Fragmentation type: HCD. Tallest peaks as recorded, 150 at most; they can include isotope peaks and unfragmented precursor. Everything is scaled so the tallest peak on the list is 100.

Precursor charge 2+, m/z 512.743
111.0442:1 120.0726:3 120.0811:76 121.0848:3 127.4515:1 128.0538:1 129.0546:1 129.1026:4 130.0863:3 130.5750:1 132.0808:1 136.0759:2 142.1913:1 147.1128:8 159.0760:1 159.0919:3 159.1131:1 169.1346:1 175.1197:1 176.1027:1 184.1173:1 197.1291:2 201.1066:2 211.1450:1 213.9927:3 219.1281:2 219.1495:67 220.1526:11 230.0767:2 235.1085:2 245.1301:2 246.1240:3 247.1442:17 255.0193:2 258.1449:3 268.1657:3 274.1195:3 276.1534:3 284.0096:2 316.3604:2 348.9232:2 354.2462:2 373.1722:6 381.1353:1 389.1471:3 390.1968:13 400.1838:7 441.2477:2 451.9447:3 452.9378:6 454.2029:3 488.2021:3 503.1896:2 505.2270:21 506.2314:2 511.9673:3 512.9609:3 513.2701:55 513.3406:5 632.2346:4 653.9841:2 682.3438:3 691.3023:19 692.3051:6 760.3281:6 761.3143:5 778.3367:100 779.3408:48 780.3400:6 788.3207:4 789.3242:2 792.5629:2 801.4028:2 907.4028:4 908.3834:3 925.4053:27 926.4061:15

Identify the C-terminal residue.
Lysine, written K.

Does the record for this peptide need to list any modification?
No modification to report.

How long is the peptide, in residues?
8 residues in total.

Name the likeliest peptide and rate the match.
VFSWDNEK
ID confidence: 0.99

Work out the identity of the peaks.
y1 +K at 147.1128; y2 +E at 276.1534; y3 +N at 390.1968; y4 +D at 505.2270; y5 +W at 691.3023; y6 +S at 778.3367; y7 +F at 925.4053; b2 +VF at 247.1442; y1-H2O at 129.1026; y1-NH3 at 130.0863; y2-H2O at 258.1449; y3-NH3 at 373.1722; y4-NH3 at 488.2021; y6-H2O at 760.3281; y6-NH3 at 761.3143; y7-H2O at 907.4028; y7-NH3 at 908.3834; y7-H2O²⁺ at 454.2029; a2 at 219.1495; internal DN at 230.0767; internal FS at 235.1085; internal SW-CO at 246.1240; internal SW at 274.1195; internal SWD at 389.1471; internal SWDN at 503.1896; F immonium at 120.0811; W immonium at 159.0919; F immonium+i at 121.0848; a2+i at 220.1526; y4+i at 506.2314; y5+i at 692.3051; y6+i at 779.3408; y6+2i at 780.3400; y7+i at 926.4061

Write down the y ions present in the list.
y1, y2, y3, y4, y5, y6 and y7.

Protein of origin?
Aurora kinase A- and ninein-interacting protein (AUNIP, Q9H7T9), residues 271 to 278.

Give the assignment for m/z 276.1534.
m/z 276.1534 is assigned as y2, that is, the last 2 residues (EK), charge 1+.